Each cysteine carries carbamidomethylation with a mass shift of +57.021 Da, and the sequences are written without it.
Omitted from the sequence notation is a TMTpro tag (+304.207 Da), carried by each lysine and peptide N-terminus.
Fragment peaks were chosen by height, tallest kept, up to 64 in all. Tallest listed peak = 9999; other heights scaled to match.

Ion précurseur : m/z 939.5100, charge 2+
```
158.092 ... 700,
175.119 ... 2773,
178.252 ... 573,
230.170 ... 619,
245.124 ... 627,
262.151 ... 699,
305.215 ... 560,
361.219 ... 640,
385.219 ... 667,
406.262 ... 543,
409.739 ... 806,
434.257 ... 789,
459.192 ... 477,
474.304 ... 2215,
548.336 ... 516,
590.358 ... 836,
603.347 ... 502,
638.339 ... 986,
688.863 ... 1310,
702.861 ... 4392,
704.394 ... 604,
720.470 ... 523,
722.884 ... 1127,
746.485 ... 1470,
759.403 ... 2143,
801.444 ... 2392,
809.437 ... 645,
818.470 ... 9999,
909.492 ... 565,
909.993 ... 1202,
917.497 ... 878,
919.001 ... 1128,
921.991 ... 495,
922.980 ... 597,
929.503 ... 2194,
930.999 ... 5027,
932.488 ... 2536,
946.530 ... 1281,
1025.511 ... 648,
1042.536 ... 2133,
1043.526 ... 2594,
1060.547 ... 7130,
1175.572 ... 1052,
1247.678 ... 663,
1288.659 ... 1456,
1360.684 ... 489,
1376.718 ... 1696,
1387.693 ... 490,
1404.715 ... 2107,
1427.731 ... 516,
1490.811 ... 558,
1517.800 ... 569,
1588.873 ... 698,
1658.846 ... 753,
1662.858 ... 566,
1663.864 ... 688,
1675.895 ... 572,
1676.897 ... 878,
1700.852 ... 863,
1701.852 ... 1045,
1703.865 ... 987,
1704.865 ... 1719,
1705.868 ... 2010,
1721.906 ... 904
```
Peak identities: [(175.119, "y1"), (262.151, "y2"), (361.219, "y3"), (474.304, "y4"), (603.347, "y5"), (704.394, "y6"), (932.488, "y8"), (1060.547, "y9"), (1175.572, "y10"), (1288.659, "y11"), (722.884, "y12++"), (434.257, "b1"), (590.358, "b2"), (818.470, "b4"), (946.530, "b5"), (638.339, "b8++"), (1404.715, "b9"), (702.861, "b9++"), (1517.800, "b10"), (759.403, "b10++"), (158.092, "y1-NH3"), (245.124, "y2-NH3"), (1042.536, "y9-H2O"), (1043.526, "y9-NH3"), (1427.731, "y12-NH3"), (801.444, "b4-NH3"), (929.503, "b5-NH3"), (1387.693, "b9-NH3"), (406.262, "a1"), (1376.718, "a9"), (930.999, "precursor-NH3++"), (385.219, "internal-RLD"), (459.192, "internal-PMTE"), (305.215, "intact tag")]
Sequence: ERLDQPMTEIVSR [confident]
Formula: C73[13C]7H137N21[15N]2O26S
Monoisotopic mass: 1877.0001 Da
Error: +2.8 ppm
Bond coverage: 11 of 12
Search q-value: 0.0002
Measured neutral mass: 1877.005 Da

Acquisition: Species sampled: Homo sapiens. Digest: trypsin. Peptide fragmentation: HCD.